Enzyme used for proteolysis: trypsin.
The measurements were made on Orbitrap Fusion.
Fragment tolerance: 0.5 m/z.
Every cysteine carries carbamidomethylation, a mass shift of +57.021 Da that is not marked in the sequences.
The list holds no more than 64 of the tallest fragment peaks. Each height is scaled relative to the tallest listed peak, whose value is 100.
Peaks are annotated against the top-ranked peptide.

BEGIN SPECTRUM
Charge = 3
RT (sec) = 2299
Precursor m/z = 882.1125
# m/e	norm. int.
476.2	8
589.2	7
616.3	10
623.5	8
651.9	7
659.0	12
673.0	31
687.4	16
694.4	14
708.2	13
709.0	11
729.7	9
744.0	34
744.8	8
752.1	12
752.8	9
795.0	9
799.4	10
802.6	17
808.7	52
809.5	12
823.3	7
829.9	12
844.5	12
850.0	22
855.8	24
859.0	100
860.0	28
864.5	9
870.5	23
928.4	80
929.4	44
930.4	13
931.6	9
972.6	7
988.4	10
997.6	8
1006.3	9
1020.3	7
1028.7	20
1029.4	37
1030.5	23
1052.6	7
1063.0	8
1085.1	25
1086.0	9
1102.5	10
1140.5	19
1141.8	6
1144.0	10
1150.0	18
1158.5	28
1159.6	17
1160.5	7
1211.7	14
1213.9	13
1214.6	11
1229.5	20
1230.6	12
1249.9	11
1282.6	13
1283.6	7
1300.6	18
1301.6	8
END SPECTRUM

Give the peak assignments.
476.2: y4+; 589.2: y5+; 616.3: b5+; 623.5: b11++; 673.0: b12++; 708.2: b13++; 744.0: b14++; 799.4: b15-H2O++; 808.7: b15++; 850.0: b16-H2O++; 859.0: b16++; 928.4: y8+; 929.4: y8+ iso1; 1028.7: b19++; 1029.4: y9+; 1030.5: y9+ iso1; 1085.1: b20++; 1140.5: y10-H2O+ or b21-H2O++; 1150.0: b21++; 1158.5: y10+; 1159.6: y10+ iso1; 1229.5: y11+; 1230.6: y11+ iso1; 1282.6: y12-H2O+; 1300.6: y12+; 1301.6: y12+ iso1

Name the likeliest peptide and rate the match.
TTHYIGDAICLVAAETPEILEEAK
Match probability: 99%